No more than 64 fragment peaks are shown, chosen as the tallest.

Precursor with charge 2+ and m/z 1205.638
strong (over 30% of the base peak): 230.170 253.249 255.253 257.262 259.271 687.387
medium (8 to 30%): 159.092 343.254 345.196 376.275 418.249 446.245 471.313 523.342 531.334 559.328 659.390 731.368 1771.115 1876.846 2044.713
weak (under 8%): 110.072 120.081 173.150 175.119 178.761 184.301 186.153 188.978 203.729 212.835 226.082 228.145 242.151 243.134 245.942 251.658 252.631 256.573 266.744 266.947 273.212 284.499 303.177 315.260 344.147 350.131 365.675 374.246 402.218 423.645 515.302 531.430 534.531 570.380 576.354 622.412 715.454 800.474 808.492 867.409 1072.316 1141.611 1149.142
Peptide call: [TMT6plex]-DTLQINDDEVETWVFK[TMT6plex]
Match confidence: 0.99
Mods: a TMT 6/10/11-plex tag on the N-terminus and a TMT 6/10/11-plex tag on K16 | Calculated mass: 2409.2470 Da | Share of listed intensity explained: 36% | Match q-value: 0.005 | Protein: Eukaryotic translation initiation factor 3 subunit M (KIW84_011694, A0A9D5BFP1) | Stretches of unproven order: N6-T12
Interpreted peaks: immonium F 120.081, immonium W 159.092, tag ion 230.170, int. DEV 344.147, b1 345.196, y1 376.275, a2 418.249, b2 446.245, y2 523.342, a3 531.334, b3 559.328, y3 622.412, a4 659.390, b4 687.387, b5 800.474, y4 808.492

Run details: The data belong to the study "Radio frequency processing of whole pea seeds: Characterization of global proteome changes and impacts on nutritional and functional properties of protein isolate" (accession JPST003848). The material is from Lathyrus oleraceus subsp. oleraceus. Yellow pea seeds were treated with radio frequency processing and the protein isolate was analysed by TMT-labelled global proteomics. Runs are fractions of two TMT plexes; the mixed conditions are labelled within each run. Recorded for this sample: material: seed protein isolate. Peptides were generated by digestion with trypsin. Measured on Q Exactive.